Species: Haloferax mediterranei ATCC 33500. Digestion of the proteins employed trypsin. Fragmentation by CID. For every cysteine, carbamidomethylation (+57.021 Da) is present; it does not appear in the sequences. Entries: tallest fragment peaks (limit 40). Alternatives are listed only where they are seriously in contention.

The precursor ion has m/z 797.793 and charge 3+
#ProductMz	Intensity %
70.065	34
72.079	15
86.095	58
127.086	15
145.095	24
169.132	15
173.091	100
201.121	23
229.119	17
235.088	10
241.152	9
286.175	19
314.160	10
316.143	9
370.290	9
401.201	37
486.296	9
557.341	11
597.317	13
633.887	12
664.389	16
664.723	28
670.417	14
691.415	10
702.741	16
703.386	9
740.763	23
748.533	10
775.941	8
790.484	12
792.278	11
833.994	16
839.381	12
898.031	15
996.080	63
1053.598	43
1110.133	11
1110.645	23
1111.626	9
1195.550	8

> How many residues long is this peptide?
22 residues in total.

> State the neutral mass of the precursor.
That works out to 2390.357 Da: (m/z − 1.00728) × 3.

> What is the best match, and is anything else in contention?
TAIDPVQSVVDRLDVLIALTPR (99%)

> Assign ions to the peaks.
486.296 [y4]; 557.341 [y5]; 670.417 [y6]; 633.887 [y11^2]; 691.415 [y12^2]; 790.484 [y14^2]; 833.994 [y15^2]; 898.031 [y16^2]; 996.080 [y18^2]; 1053.598 [y19^2]; 1110.133 [y20^2]; 173.091 [b2]; 286.175 [b3]; 401.201 [b4]; 597.317 [b6]; 145.095 [a2]; 201.121 [internal ID-28]; 229.119 [internal ID]; 70.065 [imm P]; 72.079 [imm V]; 86.095 [imm L/I]

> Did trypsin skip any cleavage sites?
No cut occurred after R12, so the count is 1.

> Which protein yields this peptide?
2-oxoglutarate synthase subunit KorA (korA, I3R2X3), residues 56 to 77.